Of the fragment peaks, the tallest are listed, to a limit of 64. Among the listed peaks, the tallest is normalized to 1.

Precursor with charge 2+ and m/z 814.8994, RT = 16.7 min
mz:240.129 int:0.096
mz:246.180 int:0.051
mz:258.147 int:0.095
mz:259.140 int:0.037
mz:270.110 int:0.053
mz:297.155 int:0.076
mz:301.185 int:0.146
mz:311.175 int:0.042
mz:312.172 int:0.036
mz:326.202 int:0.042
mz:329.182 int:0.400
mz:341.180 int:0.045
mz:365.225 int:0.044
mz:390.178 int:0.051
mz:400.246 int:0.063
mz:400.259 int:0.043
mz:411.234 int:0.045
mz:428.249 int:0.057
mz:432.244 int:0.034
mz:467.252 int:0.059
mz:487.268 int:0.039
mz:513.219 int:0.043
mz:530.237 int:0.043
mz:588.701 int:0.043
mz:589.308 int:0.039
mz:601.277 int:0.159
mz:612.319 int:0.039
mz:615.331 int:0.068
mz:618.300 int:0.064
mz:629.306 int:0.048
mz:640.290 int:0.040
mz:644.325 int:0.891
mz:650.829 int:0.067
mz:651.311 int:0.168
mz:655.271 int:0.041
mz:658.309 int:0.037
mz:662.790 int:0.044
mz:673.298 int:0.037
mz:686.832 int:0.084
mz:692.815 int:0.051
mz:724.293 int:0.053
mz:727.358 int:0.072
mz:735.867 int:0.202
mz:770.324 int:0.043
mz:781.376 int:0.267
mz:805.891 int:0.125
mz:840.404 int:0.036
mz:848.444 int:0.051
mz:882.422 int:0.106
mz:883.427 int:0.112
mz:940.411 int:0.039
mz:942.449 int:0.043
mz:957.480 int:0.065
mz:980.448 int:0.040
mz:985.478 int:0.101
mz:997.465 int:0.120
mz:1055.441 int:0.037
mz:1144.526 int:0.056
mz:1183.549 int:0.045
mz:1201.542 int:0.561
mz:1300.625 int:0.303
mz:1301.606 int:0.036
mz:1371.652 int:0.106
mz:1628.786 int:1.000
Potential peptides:
- GTVAVGFDTHPN[+0.9840]GEVK | very likely
Mods: deamidation on N12
Error: +0.0 ppm
Intensity explained: 74%
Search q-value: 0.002
Neutral mass: 1627.784 Da
Order not fixed by the main ion series: G1-T2, P11-N12, G13-E14, V15-K16
Ion assignments:
mz:240.129 int:0.096 ?
mz:246.180 int:0.051 y2
mz:258.147 int:0.095 b3
mz:259.140 int:0.037 ?
mz:270.110 int:0.053 PN[+0.9840]G internal
mz:297.155 int:0.076 ?
mz:301.185 int:0.146 a4
mz:311.175 int:0.042 b4-H2O
mz:312.172 int:0.036 ?
mz:326.202 int:0.042 ?
mz:329.182 int:0.400 b4
mz:341.180 int:0.045 ?
mz:365.225 int:0.044 ?
mz:390.178 int:0.051 ?
mz:400.246 int:0.063 ?
mz:400.259 int:0.043 ?
mz:411.234 int:0.045 ?
mz:428.249 int:0.057 b5
mz:432.244 int:0.034 y4
mz:467.252 int:0.059 b6-H2O
mz:487.268 int:0.039 ?
mz:513.219 int:0.043 ?
mz:530.237 int:0.043 y5-NH3
mz:588.701 int:0.043 ?
mz:589.308 int:0.039 ?
mz:601.277 int:0.159 y11 2+
mz:612.319 int:0.039 ?
mz:615.331 int:0.068 ?
mz:618.300 int:0.064 ?
mz:629.306 int:0.048 ?
mz:640.290 int:0.040 ?
mz:644.325 int:0.891 y6
mz:650.829 int:0.067 ?
mz:651.311 int:0.168 ?
mz:655.271 int:0.041 ?
mz:658.309 int:0.037 ?
mz:662.790 int:0.044 ?
mz:673.298 int:0.037 ?
mz:686.832 int:0.084 ?
mz:692.815 int:0.051 ?
mz:724.293 int:0.053 ?
mz:727.358 int:0.072 y14-NH3 2+
mz:735.867 int:0.202 y14 2+
mz:770.324 int:0.043 ?
mz:781.376 int:0.267 y7
mz:805.891 int:0.125 p-H2O 2+
mz:840.404 int:0.036 ?
mz:848.444 int:0.051 ?
mz:882.422 int:0.106 y8
mz:883.427 int:0.112 y8 iso1
mz:940.411 int:0.039 ?
mz:942.449 int:0.043 ?
mz:957.480 int:0.065 a10
mz:980.448 int:0.040 y9-NH3
mz:985.478 int:0.101 b10
mz:997.465 int:0.120 y9
mz:1055.441 int:0.037 ?
mz:1144.526 int:0.056 y10
mz:1183.549 int:0.045 y11-H2O
mz:1201.542 int:0.561 y11
mz:1300.625 int:0.303 y12
mz:1301.606 int:0.036 ?
mz:1371.652 int:0.106 y13
mz:1628.786 int:1.000 p

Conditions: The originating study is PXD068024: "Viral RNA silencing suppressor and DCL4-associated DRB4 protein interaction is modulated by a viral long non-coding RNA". The sample originates from Nicotiana benthamiana. Sample details: material: leaf; treatment: TurboID-EYFP-p14 (bait); extract: streptavidin enrichment of biotinylated proteins; dose: 200 µM biotin; time: 40 h post-infiltration plus 6 h biotin; method: timsTOF Pro 2, DDA. The protease used was trypsin.